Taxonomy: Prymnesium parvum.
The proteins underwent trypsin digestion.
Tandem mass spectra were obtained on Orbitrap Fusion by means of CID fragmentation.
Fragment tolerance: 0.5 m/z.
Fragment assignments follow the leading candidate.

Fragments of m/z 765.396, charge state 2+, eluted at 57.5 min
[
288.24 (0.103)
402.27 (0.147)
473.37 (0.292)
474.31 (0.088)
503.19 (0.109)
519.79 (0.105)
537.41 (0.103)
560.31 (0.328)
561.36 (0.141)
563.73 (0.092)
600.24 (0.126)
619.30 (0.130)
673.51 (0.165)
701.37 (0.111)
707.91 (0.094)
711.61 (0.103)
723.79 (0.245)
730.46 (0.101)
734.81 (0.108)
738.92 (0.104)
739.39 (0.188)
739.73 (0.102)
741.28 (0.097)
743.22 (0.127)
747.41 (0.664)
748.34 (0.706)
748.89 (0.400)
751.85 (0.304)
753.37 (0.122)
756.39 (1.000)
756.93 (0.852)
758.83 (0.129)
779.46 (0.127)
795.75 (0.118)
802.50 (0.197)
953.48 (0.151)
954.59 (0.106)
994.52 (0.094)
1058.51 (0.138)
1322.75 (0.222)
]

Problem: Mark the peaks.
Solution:
402.27 y(3)+
473.37 y(4)+
474.31 y(4)+ isotope
560.31 y(5)+
561.36 y(5)+ isotope
600.24 b(5)+
673.51 y(6)+
701.37 y(12)++
756.39 parent-H2O++
802.50 y(7)+
953.48 b(8)-NH3+
954.59 b(8)-NH3+ isotope
1058.51 y(9)+

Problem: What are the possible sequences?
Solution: QLTEQQELSAVQR - 99%

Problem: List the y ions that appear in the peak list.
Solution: y3, y4, y5, y6, y7, y9 and y12.